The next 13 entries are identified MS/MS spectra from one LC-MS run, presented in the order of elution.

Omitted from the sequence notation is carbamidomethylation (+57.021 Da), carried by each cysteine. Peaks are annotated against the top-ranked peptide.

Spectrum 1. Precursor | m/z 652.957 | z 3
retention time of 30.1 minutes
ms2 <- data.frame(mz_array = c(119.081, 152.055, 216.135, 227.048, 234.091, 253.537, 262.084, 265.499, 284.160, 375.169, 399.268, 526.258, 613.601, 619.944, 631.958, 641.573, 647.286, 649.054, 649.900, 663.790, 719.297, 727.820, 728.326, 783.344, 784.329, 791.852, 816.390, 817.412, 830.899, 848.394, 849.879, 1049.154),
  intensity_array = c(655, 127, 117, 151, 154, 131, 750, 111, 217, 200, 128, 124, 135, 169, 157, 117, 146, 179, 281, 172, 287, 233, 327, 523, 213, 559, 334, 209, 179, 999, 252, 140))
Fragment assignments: y8²⁺ = 526.258 | y10²⁺ +CD = 663.790 | y11²⁺ +Q = 727.820 | y12²⁺ +Q = 791.852 | y13²⁺ +L = 848.394 | b2 +TC = 262.084 | b3 +L = 375.169 | y11-NH3²⁺ = 719.297 | y12-NH3²⁺ = 783.344 | y13-CH4SO²⁺ = 816.390 | a2 = 234.091 | parent-NH3³⁺ = 647.286 | y11²⁺ M+1 = 728.326
What it could be:
- TCLQQCDSM[+15.9949]KQEREK | strong
Explained intensity: 57%; Backbone bonds with an ion: 5 of 14

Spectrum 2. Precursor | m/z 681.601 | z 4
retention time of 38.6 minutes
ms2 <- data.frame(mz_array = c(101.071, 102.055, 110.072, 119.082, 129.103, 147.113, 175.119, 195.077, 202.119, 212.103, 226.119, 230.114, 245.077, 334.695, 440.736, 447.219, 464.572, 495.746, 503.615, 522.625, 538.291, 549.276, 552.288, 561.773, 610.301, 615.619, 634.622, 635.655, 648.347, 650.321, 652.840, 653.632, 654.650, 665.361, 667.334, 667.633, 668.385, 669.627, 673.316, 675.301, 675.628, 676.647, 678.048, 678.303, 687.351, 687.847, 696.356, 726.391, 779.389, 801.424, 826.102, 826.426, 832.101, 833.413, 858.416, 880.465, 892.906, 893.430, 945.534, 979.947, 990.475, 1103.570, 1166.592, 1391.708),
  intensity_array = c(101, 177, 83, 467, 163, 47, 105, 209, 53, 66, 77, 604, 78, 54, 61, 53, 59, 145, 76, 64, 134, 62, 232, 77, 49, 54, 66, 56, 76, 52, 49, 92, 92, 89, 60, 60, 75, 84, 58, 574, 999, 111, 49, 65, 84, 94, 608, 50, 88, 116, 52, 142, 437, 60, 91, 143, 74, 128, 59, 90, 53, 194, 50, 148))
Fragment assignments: y1 +K = 147.113 | y4²⁺ +AAN = 202.119 | y6 +HK = 668.385 | y6²⁺ = 334.695 | y8 +PD = 880.465 | y8²⁺ = 440.736 | y11 +ATN = 1166.592 | y13 +PQ = 1391.708 | y13²⁺ = 696.356 | y13³⁺ = 464.572 | y15²⁺ +PL = 801.424 | y23³⁺ = 832.101 | b2 +TQ = 230.114 | b10²⁺ = 561.773 | b11²⁺ +P = 610.301 | y1-H2O = 129.103 | y13-H2O²⁺ = 687.351 | y13-NH3²⁺ = 687.847 | b2-H2O = 212.103 | b9-H2O = 990.475 | b9-H2O²⁺ = 495.746 | internal PGKEH = 549.276 | internal PGKEHV = 648.347 | imm Q = 101.071 | imm E = 102.055 | imm H = 110.072
What it could be:
- TQPGKEHVMNPLPQATNPDHKAANK | strong
Explained intensity: 42%; Backbone bonds with an ion: 9 of 24

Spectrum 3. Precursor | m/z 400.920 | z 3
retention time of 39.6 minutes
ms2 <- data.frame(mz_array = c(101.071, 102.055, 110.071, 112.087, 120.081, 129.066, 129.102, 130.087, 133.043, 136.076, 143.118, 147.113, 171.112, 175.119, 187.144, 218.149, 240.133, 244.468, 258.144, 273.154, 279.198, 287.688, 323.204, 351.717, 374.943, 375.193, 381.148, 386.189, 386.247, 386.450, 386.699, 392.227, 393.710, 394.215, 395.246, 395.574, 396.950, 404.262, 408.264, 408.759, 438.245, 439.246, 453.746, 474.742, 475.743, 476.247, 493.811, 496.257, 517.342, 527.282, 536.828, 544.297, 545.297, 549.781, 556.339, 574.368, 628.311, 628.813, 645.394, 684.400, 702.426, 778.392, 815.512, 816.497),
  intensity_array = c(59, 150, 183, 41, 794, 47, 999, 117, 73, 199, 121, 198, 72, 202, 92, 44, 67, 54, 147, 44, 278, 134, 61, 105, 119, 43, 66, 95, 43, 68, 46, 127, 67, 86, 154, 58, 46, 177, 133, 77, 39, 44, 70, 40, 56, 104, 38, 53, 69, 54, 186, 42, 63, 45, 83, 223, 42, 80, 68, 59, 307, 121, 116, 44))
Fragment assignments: y1 +R = 175.119 | y3 +TK = 404.262 | y4 +L = 517.342 | y5 +G = 574.368 | y5²⁺ = 287.688 | y6 +A = 645.394 | y6²⁺ = 323.204 | y7 +G = 702.426 | y7²⁺ = 351.717 | y8 +L = 815.512 | y8²⁺ = 408.264 | y11²⁺ +SGI = 536.828 | b3 +KSG = 273.154 | b4 +I = 386.247 | b6 +LG = 556.339 | b8 +AG = 684.400 | parent-NH3³⁺ = 395.246 | internal SGI-H2O = 240.133 | internal SGI = 258.144 | imm R-NH3 = 112.087
What it could be:
- KSGILGAGLTKR | very strong
Explained intensity: 31%; Backbone bonds with an ion: 9 of 11

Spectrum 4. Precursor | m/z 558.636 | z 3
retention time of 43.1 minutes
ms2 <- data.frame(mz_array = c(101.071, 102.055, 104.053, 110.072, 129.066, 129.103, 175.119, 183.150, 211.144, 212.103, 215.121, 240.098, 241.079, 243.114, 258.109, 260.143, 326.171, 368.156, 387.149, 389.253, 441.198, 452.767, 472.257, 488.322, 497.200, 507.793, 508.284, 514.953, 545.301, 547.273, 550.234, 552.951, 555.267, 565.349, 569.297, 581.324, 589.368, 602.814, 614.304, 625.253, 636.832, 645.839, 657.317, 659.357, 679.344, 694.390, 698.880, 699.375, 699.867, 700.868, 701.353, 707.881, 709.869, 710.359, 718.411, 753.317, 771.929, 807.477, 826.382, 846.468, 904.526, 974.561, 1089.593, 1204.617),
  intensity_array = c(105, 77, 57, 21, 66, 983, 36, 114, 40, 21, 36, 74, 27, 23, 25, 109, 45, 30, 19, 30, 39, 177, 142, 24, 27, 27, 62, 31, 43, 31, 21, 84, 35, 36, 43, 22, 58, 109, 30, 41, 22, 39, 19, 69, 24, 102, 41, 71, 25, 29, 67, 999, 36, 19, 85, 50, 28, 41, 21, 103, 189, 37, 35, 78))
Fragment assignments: y1 +R = 175.119 | y3 +TI = 389.253 | y4 +V = 488.322 | y5 +T = 589.368 | y6 +E = 718.411 | y7 +Q = 846.468 | y8 +K = 974.561 | y9 +D = 1089.593 | y9²⁺ = 545.301 | y10 +D = 1204.617 | y10²⁺ = 602.814 | y11²⁺ +I = 659.357 | y12²⁺ +P = 707.881 | y12³⁺ = 472.257 | y13²⁺ +K = 771.929 | y13³⁺ = 514.953 | b2 +MK = 260.143 | y12-H2O²⁺ = 698.880 | y12-NH3²⁺ = 699.375 | b2-NH3 = 243.114 | internal PI-CO = 183.150 | internal PI = 211.144 | internal QE-H2O = 240.098 | internal QE = 258.109 | internal PID = 326.171 | internal PIDD = 441.198 | internal PIDDK = 569.297 | imm Q = 101.071 | imm E = 102.055 | imm M = 104.053
What it could be:
- MKPIDDKQETVTIR | very strong
Explained intensity: 53%; Backbone bonds with an ion: 12 of 13

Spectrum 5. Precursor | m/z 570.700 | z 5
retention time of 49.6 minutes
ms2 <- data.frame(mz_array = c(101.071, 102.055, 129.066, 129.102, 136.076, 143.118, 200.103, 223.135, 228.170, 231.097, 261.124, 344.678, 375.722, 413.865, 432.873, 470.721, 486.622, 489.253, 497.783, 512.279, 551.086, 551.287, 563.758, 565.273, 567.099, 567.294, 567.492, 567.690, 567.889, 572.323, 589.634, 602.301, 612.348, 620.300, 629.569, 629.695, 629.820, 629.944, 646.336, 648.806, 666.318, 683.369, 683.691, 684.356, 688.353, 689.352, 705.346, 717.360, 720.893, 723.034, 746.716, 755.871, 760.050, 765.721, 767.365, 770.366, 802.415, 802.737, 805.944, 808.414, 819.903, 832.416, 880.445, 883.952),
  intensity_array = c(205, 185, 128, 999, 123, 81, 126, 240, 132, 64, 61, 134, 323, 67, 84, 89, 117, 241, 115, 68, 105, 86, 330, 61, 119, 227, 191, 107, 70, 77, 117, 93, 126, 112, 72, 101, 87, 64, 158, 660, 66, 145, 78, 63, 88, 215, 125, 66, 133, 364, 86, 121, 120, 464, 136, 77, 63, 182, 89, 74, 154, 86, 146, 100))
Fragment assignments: y3²⁺ +NRR = 223.135 | y5 +QD = 688.353 | y5²⁺ = 344.678 | y7²⁺ +HD = 470.721 | y9²⁺ +GE = 563.758 | y10²⁺ +L = 620.300 | y10³⁺ = 413.865 | y11²⁺ +G = 648.806 | y11³⁺ = 432.873 | y12²⁺ +L = 705.346 | y13²⁺ +T = 755.871 | y14²⁺ +Q = 819.903 | y15²⁺ +K = 883.952 | y15³⁺ = 589.634 | y17³⁺ +AV = 646.336 | y18³⁺ +E = 689.352 | y19³⁺ +T = 723.034 | y20³⁺ +A = 746.716 | y21³⁺ +G = 765.721 | y22³⁺ +Q = 808.414 | b2 +VK = 228.170 | b7 = 612.348 | b15²⁺ = 720.893 | b17²⁺ +LG = 805.944 | b24³⁺ = 802.415 | parent-H2O⁵⁺ = 567.099 | parent-NH3⁵⁺ = 567.294 | internal GA = 129.066 | internal AQ = 200.103 | internal TE = 231.097 | imm Q = 101.071 | imm E = 102.055 | parent-NH3⁵⁺ M+1 = 567.492 | parent-NH3⁵⁺ M+2 = 567.690 | parent-NH3⁵⁺ M+3 = 567.889
What it could be:
- VKGAAQGATEAVKQTLGLGEHDQDNRR | very strong
Explained intensity: 59%; Backbone bonds with an ion: 17 of 26

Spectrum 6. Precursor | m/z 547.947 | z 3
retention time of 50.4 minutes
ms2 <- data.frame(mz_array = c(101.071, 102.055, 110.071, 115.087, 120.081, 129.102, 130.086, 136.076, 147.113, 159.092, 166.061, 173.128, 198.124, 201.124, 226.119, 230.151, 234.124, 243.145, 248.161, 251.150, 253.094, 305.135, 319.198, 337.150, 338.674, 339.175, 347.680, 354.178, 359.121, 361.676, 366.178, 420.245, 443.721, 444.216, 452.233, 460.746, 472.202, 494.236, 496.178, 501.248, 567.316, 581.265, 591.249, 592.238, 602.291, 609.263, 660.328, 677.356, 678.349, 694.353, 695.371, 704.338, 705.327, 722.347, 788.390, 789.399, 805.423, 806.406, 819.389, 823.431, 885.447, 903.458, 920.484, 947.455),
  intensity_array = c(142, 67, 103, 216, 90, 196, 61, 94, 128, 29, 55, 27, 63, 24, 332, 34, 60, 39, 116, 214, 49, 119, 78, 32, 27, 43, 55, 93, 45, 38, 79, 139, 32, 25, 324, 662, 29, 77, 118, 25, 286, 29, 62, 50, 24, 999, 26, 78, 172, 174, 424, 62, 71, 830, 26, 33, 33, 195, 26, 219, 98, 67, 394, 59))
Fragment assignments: y1 +K = 147.113 | y2 +T = 248.161 | y3 +A = 319.198 | y4 +T = 420.245 | y5 +F = 567.316 | y6 +Q = 695.371 | y7 +Q = 823.431 | y8 +P = 920.484 | y8²⁺ = 460.746 | b2 +IH = 251.150 | b3 +D = 366.178 | b4 +Q = 494.236 | b5 +D = 609.263 | b5²⁺ = 305.135 | b6 +L = 722.347 | b6²⁺ = 361.676 | b8 +PQ = 947.455 | y1-H2O = 129.102 | y1-NH3 = 130.086 | y2-H2O = 230.151 | y6-H2O = 677.356 | y6-NH3 = 678.349 | y7-H2O = 805.423 | y7-NH3 = 806.406 | y8-NH3 = 903.458 | y8-NH3²⁺ = 452.233 | b5-H2O = 591.249 | b5-NH3 = 592.238 | b6-H2O = 704.338 | b6-NH3 = 705.327 | a5 = 581.265 | a6 = 694.353 | internal PQ-CO = 198.124 | internal PQ = 226.119 | internal HD = 253.094 | internal PQQ = 354.178 | internal DQD = 359.121 | internal DQDL = 472.202 | internal HDQD = 496.178 | internal PQQF = 501.248 | internal PQQFT = 602.291 | imm Q = 101.071 | imm H = 110.071 | imm F = 120.081
What it could be:
- IHDQDLPQQFTATK | very strong
Explained intensity: 88%; Backbone bonds with an ion: 12 of 13

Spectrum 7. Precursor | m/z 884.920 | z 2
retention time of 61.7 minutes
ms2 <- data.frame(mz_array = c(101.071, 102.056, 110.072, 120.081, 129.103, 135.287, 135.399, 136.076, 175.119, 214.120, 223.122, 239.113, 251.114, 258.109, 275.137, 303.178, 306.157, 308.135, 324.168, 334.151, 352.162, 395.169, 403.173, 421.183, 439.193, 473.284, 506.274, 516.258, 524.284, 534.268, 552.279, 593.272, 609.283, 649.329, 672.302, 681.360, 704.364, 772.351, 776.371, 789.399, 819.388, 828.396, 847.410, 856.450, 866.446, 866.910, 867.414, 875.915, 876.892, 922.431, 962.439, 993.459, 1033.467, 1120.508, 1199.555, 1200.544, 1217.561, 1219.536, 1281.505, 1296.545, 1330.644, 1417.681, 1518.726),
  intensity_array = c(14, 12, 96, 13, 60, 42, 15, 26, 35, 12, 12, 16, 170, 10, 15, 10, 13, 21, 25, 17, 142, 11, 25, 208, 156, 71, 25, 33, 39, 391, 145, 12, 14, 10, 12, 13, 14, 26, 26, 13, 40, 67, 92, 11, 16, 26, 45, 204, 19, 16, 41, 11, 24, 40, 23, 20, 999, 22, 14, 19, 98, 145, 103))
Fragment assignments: y1 +R = 175.119 | y2 +Q = 303.178 | y4 +AV = 473.284 | y7 +GMD = 776.371 | y8 +A = 847.410 | y9 +D = 962.439 | y10 +A = 1033.467 | y11 +S = 1120.508 | y12 +P = 1217.561 | y12²⁺ = 609.283 | y13 +L = 1330.644 | y14 +S = 1417.681 | y15 +T = 1518.726 | y16²⁺ +H = 828.396 | b2 +[+42.0106]-AH = 251.114 | b3 +T = 352.162 | b4 +S = 439.193 | b5 +L = 552.279 | b6 +P = 649.329 | b9 +SAD = 922.431 | b10 +A = 993.459 | b13 +GMD = 1296.545 | y12-H2O = 1199.555 | y12-NH3 = 1200.544 | y16-H2O²⁺ = 819.388 | b3-H2O = 334.151 | b4-H2O = 421.183 | b5-H2O = 534.268 | a2 = 223.122 | a3 = 324.168 | a5 = 524.284 | parent-H2O²⁺ = 875.915 | internal HT = 239.113 | internal ADA = 258.109 | imm Q = 101.071 | imm H = 110.072
What it could be:
- [+42.0106]-AHTSLPSADAGMDAVQR | very strong
Explained intensity: 86%; Backbone bonds with an ion: 13 of 16

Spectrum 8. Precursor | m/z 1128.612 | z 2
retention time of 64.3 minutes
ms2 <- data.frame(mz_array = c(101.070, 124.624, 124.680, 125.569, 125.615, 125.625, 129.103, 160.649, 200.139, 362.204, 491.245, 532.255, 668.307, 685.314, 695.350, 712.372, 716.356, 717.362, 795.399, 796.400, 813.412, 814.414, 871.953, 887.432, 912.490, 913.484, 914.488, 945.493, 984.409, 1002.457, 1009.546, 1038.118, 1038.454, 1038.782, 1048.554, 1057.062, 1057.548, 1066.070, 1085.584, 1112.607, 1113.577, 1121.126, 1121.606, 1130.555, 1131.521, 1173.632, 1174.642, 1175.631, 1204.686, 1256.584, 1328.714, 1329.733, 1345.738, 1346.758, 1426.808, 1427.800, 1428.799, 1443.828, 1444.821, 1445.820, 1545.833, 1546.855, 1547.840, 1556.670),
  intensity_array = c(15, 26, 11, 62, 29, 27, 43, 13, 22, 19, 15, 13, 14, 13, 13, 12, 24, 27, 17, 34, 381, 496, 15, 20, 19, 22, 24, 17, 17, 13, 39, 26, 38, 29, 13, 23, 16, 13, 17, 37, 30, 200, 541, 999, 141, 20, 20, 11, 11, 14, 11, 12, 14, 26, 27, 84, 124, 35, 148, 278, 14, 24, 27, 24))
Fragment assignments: y3 +SQK = 362.204 | y4 +E = 491.245 | y6 +PQ = 716.356 | y7 +P = 813.412 | y8 +V = 912.490 | b6 = 712.372 | b12 = 1443.828 | y1-H2O = 129.103 | y7-H2O = 795.399 | b6-NH3 = 695.350 | b12-NH3 = 1426.808 | a1 = 101.070
What it could be:
- QIKNNNPFKFLVPPQESQK | strong
Explained intensity: 14%; Backbone bonds with an ion: 6 of 18

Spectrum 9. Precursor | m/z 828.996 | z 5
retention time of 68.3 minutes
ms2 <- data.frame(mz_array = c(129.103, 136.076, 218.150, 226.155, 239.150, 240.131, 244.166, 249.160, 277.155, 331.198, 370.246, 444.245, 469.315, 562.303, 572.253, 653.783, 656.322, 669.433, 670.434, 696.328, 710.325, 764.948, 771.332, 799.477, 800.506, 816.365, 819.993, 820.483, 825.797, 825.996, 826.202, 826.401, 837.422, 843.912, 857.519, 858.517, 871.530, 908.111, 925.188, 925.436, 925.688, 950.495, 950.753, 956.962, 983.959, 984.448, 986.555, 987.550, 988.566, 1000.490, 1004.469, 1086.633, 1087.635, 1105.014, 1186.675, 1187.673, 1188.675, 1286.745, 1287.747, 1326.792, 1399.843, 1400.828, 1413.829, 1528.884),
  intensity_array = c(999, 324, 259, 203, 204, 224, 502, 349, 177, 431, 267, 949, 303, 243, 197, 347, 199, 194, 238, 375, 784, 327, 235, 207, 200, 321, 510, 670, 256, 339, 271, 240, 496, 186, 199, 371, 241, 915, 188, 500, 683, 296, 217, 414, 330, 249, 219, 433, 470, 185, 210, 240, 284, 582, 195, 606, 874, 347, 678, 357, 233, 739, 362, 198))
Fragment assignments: y2 +AK = 218.150 | y4 +PE = 444.245 | y6 +PD = 656.322 | y10²⁺ = 562.303 | y15²⁺ = 843.912 | y17²⁺ +PE = 956.962 | y22³⁺ = 837.422 | y24³⁺ +PD = 908.111 | b2 +KP = 226.155 | b6 = 771.332 | b9²⁺ +DKE = 572.253 | b10²⁺ +Y = 653.783 | b11²⁺ +I = 710.325 | b13²⁺ +PD = 816.365 | y1-H2O = 129.103 | imm Y = 136.076
What it could be:
- KPEDWDDKEYIPDPEDKKPEGYDDIPKELPDPEAK | strong
Explained intensity: 30%; Backbone bonds with an ion: 12 of 34
Probably mixed in: KQIVTVEGGLSVISPK (2+), giving y2 = 244.166 | y3 = 331.198 | b3 = 370.246 | b4 = 469.315 | b6 = 669.433 | y10 = 986.555 | y12 = 1186.675

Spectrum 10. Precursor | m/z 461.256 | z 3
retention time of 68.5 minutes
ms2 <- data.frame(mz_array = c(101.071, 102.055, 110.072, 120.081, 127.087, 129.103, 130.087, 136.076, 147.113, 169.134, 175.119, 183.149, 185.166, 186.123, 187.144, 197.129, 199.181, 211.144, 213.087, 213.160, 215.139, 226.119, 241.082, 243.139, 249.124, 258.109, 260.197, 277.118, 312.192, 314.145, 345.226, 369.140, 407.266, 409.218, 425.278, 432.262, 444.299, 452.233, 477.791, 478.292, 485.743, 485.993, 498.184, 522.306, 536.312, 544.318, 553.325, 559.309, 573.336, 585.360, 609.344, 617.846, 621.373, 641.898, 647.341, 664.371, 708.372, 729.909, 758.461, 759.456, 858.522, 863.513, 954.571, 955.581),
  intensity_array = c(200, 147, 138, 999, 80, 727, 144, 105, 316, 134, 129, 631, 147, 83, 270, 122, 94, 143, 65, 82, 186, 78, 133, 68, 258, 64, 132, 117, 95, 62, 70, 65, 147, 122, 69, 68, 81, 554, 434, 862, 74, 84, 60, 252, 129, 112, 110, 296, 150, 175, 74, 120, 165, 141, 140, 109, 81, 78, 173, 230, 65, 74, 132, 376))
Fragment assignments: y1 +R = 175.119 | y3 +FS = 409.218 | y4 +L = 522.306 | y5 +V = 621.373 | y7 +NK = 863.513 | y7²⁺ = 432.262 | y9²⁺ +EI = 553.325 | y10²⁺ +E = 617.846 | b2 +FE = 277.118 | y9-H2O²⁺ = 544.318 | a2 = 249.124 | imm E = 102.055 | imm F = 120.081
What it could be:
- FEEINKVLFSR | very strong
Explained intensity: 23%; Backbone bonds with an ion: 7 of 10

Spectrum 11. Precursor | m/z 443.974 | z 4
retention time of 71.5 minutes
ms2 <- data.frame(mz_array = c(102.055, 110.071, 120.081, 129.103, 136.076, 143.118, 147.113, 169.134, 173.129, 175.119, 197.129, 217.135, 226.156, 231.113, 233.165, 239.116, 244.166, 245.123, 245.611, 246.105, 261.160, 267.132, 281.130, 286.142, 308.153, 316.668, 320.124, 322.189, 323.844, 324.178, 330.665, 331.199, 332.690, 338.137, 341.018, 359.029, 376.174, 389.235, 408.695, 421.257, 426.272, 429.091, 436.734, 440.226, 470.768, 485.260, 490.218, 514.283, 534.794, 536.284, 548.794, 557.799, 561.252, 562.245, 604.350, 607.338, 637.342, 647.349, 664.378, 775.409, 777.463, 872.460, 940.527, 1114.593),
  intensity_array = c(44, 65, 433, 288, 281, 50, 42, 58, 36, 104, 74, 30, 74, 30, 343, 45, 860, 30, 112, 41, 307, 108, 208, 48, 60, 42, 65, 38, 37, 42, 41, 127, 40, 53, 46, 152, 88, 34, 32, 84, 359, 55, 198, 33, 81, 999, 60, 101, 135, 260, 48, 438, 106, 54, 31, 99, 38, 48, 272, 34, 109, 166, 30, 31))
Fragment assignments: y1 +R = 175.119 | y5 = 647.349 | y5²⁺ = 324.178 | y6 +Q = 775.409 | y7 +P = 872.460 | y7²⁺ = 436.734 | y8²⁺ +P = 485.260 | imm E = 102.055 | imm F = 120.081
What it could be:
- MEEIMVAPPQPFEVR | strong
Explained intensity: 24%; Backbone bonds with an ion: 5 of 14
Probably mixed in: THHNAVSSYIKDVFR (4+), giving y2 = 322.189 | b3 = 376.174 | y3 = 421.257 | b4 = 490.218 | y4 = 536.284 | b5 = 561.252 | y5 = 664.378 | y6 = 777.463 | y7 = 940.527 | y9 = 1114.593

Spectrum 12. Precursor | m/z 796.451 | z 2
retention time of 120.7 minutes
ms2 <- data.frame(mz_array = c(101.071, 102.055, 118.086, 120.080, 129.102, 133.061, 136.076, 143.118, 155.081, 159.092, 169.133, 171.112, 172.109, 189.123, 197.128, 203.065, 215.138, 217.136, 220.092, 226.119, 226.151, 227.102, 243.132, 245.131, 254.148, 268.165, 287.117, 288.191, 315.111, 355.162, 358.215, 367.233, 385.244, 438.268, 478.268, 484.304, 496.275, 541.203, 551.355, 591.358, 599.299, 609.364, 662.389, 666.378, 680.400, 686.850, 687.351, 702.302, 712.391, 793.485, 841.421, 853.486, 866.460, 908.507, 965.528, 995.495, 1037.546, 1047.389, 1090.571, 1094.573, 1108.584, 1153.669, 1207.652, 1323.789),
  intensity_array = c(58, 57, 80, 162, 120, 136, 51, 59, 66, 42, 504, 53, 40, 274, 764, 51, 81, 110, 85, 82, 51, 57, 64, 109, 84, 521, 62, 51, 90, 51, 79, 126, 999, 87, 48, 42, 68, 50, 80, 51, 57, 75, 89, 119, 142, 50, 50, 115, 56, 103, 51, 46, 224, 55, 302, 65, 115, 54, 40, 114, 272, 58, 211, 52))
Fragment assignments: y1 +V = 118.086 | y2 +A = 189.123 | y3 +V = 288.191 | y4 +P = 385.244 | b2 +EL = 243.132 | b5 +PGV = 496.275 | b6 +L = 609.364 | b7 +A = 680.400 | b8 +L = 793.485 | b9 +D = 908.507 | b10 +E = 1037.546 | b11 +A = 1108.584 | b12 +V = 1207.652 | y2-H2O = 171.112 | y4-H2O = 367.233 | y7-H2O = 666.378 | y10-H2O = 965.528 | b5-H2O = 478.268 | b7-H2O = 662.389 | b11-H2O = 1090.571 | a1 = 102.055 | a2 = 215.138 | internal PG = 155.081 | internal VP-CO = 169.133 | internal VP = 197.128 | internal PGV = 254.148 | internal LPG = 268.165 | internal PGVLA = 438.268 | internal PGVLAL = 551.355
What it could be:
- ELPGVLALDEAVPVAV | very strong
Explained intensity: 68%; Backbone bonds with an ion: 12 of 15

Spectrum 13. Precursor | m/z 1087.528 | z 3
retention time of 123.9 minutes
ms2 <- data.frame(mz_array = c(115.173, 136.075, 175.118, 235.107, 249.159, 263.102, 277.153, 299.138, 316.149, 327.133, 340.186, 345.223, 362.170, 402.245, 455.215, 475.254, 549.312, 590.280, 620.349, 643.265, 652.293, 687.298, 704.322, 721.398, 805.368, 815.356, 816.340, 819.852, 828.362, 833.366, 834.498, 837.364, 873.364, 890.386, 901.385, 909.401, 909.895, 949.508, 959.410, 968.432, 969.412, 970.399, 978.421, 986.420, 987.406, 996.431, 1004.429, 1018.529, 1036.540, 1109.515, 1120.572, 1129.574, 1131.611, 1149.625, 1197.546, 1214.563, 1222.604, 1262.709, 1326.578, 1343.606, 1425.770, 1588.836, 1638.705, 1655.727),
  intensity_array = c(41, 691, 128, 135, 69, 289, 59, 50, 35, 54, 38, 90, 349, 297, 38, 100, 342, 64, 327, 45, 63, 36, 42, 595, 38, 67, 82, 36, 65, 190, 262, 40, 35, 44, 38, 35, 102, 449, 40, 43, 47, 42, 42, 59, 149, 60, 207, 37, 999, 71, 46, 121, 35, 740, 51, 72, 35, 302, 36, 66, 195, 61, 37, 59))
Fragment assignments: y1 +R = 175.118 | y3 +GI = 345.223 | y4 +G = 402.245 | y5 +F = 549.312 | y6 +A = 620.349 | y7 +T = 721.398 | y9 +DI = 949.508 | y9²⁺ = 475.254 | y10 +S = 1036.540 | y11 +L = 1149.625 | y12 +I = 1262.709 | y13 +Y = 1425.770 | y14 +Y = 1588.836 | b12 = 1343.606 | y10-H2O = 1018.529 | y11-H2O = 1131.611 | b12-NH3 = 1326.578 | b16-NH3 = 1655.727 | internal YI-CO = 249.159 | internal YI = 277.153 | internal YY-CO = 299.138 | internal LSD = 316.149 | internal YY = 327.133 | imm Y = 136.075
What it could be:
- [+42.0106]-DFVLDNEGNPLSNGGTYYILSDITAFGGIR | strong
Explained intensity: 64%; Backbone bonds with an ion: 13 of 29

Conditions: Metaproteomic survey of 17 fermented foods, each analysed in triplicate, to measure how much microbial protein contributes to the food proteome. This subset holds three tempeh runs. Experimental condition: material: tempeh; extract: SDS lysate, S-Trap tryptic peptides. Proteolytic enzyme: trypsin. Tandem mass spectra were obtained on Orbitrap Exploris 480 by means of HCD fragmentation.